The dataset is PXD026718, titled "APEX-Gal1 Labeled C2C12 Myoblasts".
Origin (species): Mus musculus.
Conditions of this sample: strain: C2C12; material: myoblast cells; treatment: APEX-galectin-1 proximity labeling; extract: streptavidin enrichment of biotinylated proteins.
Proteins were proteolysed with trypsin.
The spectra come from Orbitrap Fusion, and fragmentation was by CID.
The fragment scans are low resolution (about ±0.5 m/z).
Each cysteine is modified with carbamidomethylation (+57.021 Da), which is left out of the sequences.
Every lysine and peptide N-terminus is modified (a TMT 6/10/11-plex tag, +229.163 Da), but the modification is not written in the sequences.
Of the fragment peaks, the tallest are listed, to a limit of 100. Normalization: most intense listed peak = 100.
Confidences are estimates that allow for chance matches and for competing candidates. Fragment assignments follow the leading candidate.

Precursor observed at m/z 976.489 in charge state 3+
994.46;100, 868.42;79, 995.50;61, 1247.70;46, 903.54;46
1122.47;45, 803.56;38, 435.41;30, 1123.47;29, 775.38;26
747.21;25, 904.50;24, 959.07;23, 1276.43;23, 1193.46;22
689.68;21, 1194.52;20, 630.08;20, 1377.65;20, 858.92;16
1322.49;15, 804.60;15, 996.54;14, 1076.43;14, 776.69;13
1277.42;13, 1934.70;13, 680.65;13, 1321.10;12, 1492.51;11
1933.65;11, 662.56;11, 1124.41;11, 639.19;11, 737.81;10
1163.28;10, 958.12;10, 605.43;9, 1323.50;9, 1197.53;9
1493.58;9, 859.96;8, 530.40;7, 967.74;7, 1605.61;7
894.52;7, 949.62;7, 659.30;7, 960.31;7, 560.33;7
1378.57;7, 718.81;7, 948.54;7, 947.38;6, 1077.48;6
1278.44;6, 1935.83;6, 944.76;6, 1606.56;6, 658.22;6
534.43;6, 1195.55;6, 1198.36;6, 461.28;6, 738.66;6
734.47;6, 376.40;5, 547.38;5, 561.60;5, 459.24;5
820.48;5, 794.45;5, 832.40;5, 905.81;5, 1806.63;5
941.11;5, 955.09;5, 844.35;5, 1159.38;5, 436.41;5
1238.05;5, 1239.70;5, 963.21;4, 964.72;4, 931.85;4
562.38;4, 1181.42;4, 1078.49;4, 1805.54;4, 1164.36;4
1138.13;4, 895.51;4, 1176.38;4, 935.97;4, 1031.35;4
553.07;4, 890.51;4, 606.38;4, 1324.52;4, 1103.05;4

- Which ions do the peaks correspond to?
  435.41,y3+
534.43,y4+
605.43,y5+
734.47,y6+
994.46,y8+
1122.47,y9+
1193.46,y10+
1322.49,y11+
1247.70,y22++
547.38,b3+
775.38,b5+
832.40,b6+
947.38,b7+
1076.43,b8+
1163.28,b9+
1276.43,b10+
1377.65,b11+
1492.51,b12+
1605.61,b13+
803.56,b13++
868.42,b14++
903.54,b15++
1933.65,b16+
1197.53,b20++
737.81,b12-H2O++
858.92,b14-H2O++
747.21,b12++ or a5+
1321.10,y23++ or b22++
436.41,y3+ isotope
606.38,y5+ isotope
995.50,y8+ isotope
1077.48,b8+ isotope
1123.47,y9+ isotope
1164.36,b9+ isotope
1194.52,y10+ isotope
1277.42,b10+ isotope
1323.50,y11+ isotope
1378.57,b11+ isotope
1493.58,b12+ isotope
1606.56,b13+ isotope
1934.70,b16+ isotope

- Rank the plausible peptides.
  #1 GM(ox)LDIGDESLTDLEAQPYEAVFLR (99%)